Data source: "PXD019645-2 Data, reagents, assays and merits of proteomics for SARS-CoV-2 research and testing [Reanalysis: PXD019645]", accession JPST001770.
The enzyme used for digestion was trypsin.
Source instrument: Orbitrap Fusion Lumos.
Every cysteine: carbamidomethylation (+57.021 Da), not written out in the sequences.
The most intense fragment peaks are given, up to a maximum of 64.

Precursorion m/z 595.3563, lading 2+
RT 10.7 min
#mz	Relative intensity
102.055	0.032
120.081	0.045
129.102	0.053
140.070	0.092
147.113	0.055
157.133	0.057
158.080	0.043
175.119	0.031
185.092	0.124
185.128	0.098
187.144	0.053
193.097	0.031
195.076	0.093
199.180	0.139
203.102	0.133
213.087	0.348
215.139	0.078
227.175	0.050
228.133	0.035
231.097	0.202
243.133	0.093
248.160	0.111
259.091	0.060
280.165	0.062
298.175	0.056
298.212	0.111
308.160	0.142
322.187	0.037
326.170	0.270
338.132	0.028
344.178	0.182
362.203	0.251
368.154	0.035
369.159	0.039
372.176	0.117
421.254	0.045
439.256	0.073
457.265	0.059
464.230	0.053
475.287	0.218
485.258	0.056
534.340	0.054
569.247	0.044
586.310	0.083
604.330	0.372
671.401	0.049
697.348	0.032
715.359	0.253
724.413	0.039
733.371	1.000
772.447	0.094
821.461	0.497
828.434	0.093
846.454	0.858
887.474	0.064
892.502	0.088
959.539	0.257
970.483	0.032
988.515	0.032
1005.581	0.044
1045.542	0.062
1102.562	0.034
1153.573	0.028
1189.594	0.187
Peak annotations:
175.119  y1
724.413  y7
821.461  y8
892.502  y9
1005.581  y10
185.128  b2
298.212  b3
157.133  a2
Call: ALLAPGLNAPPR
Certainty: fairly high, 90%
Lower-ranked matches: none in contention
Elemental formula: C54H92N16O14
Precursor error: +0.1 ppm
Intensity explained: 12%
Cleavages seen: 5 of 11
Order not shown by the fragments: A1-L2, G6-P11
Another precursor seems to contribute: ETIIEELNTK, 2+, precursor 595.32. Ions: y1 147.113, b2 231.097, y2 248.160, b3 344.178, y3 362.203, b4 457.265, y4 475.287, b5 586.310, y5 604.330, y6 733.371, b7 828.434, y7 846.454, y8 959.539